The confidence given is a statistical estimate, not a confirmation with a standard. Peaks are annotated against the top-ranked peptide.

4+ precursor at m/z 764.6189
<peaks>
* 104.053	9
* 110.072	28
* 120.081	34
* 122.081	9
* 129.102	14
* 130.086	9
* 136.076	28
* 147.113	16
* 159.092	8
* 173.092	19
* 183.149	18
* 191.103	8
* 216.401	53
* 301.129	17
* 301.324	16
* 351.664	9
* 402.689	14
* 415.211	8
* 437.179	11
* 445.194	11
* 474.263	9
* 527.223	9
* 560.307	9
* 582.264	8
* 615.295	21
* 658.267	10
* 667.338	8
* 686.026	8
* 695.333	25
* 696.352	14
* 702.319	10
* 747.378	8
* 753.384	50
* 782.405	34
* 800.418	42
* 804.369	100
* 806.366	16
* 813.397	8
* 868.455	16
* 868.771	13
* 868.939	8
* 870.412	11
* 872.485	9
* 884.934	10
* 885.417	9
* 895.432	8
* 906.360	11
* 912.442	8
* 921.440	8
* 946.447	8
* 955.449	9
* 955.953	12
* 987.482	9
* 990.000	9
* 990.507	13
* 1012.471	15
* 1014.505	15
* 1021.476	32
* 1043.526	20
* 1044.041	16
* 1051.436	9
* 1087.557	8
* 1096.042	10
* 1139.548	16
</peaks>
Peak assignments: y1 +K = 147.113 | y3 +HM = 415.211 | y6 +PYE = 804.369 | y6 2+ = 402.689 | y8 +PL = 1014.505 | b2 +HY = 301.129 | b6 = 702.319 | b6 2+ = 351.664 | b13 2+ = 813.397 | b14 2+ +N = 870.412 | b17 2+ +TSN = 1021.476 | y1-H2O = 129.102 | y1-NH3 = 130.086 | y4-NH3 = 527.223 | b16-H2O 2+ = 955.449 | b17-H2O 2+ = 1012.471 | internal PYEHM = 658.267 | immonium M = 104.053 | immonium H = 110.072 | immonium Y = 136.076 | immonium W = 159.092 | b16-H2O 2+ iso1 = 955.953
Best match: HYSNISPVQIHWYNTSNPLPYEHMK, 0.90
Mods: none
Theoretical neutral mass: 3054.4447 Da
Precursor mass error: +0.6 ppm
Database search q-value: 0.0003
Measured neutral mass: 3054.446 Da

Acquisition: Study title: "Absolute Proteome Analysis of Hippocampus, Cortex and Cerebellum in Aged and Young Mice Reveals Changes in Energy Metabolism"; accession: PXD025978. The specimen is from Mus musculus. Protease: trypsin. Tandem mass spectra were obtained on Q Exactive HF by means of HCD fragmentation.